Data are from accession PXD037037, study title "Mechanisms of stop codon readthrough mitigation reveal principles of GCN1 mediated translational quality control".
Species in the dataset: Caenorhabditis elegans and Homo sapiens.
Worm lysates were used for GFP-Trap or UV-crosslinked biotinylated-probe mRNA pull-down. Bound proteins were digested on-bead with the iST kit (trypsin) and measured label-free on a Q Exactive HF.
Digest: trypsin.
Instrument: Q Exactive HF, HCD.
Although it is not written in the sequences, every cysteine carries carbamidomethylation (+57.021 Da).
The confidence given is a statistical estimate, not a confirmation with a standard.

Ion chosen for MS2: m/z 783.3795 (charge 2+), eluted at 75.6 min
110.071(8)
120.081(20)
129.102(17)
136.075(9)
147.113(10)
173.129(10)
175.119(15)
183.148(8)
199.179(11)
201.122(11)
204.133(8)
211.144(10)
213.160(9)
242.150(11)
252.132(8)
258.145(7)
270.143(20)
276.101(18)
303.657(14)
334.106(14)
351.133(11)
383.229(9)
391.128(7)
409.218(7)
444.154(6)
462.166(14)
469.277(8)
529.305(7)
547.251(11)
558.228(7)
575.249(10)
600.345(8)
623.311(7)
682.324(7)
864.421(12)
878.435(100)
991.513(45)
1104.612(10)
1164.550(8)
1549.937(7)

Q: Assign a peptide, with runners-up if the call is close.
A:
  ADM[Oxidation]QILPVSGEFSR 0.99

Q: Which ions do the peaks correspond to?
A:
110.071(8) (?)
120.081(20) (Imm-F)
129.102(17) (?)
136.075(9) (?)
147.113(10) (?)
173.129(10) (?)
175.119(15) (y1)
183.148(8) (int LP-28)
199.179(11) (?)
201.122(11) (?)
204.133(8) (?)
211.144(10) (int LP)
213.160(9) (?)
242.150(11) (int QI)
252.132(8) (?)
258.145(7) (?)
270.143(20) (?)
276.101(18) (int M[Oxidation]Q)
303.657(14) (?)
334.106(14) (b3)
351.133(11) (?)
383.229(9) (?)
391.128(7) (int DM[Oxidation]Q)
409.218(7) (y3)
444.154(6) (b4-18)
462.166(14) (b4)
469.277(8) (?)
529.305(7) (?)
547.251(11) (a5)
558.228(7) (b5-17)
575.249(10) (b5)
600.345(8) (?)
623.311(7) (?)
682.324(7) (y6)
864.421(12) (?)
878.435(100) (y8)
991.513(45) (y9)
1104.612(10) (y10)
1164.550(8) (?)
1549.937(7) (?)

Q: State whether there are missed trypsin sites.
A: It has none.

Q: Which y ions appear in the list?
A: y1, y3, y6, y8, y9 and y10.